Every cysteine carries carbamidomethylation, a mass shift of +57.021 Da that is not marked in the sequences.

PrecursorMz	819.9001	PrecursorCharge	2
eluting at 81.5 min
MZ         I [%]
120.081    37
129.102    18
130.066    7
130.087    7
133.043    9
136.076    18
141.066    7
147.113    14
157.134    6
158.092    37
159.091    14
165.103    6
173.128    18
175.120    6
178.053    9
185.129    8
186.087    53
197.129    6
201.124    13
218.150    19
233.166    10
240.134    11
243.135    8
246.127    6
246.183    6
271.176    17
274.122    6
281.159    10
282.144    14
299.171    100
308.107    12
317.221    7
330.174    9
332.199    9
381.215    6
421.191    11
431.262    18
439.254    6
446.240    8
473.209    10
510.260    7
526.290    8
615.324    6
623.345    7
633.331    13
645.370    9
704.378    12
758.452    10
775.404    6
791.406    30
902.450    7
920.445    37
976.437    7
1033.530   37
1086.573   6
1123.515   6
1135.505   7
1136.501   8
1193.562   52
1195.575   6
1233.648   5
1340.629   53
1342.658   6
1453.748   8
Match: NALFCLESAW[+15.9949]NVAK (fairly high, 90%)
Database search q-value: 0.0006
Species: Homo sapiens
Neutral mass: 1637.786 Da
Explained peaks:
F immonium	120.081
y1-H2O	129.102
y1-NH3	130.087
C(cam) immonium	133.043
y1	147.113
int AL-CO	157.134
a2	158.092
W immonium	159.091
int AL	185.129
b2	186.087
y2-NH3	201.124
y2	218.150
int LE	243.135
int CL-CO	246.127
a3	271.176
int CL	274.122
b3-H2O	281.159
b3-NH3	282.144
b3	299.171
int FC	308.107
y3	317.221
int ALF	332.199
int LFC	421.191
y4	431.262
b4	446.240
y5	633.331
y6	704.378
y7	791.406
y8	920.445
y9	1033.530
y10	1193.562
y11	1340.629

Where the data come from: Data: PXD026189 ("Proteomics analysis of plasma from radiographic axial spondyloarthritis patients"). The origin of the sample is Homo sapiens. The sample: material: depleted plasma; treatment: adalimumab; clinical group: axial spondyloarthritis, responder. Digestion: trypsin. Tandem mass spectra were obtained on Q Exactive HF.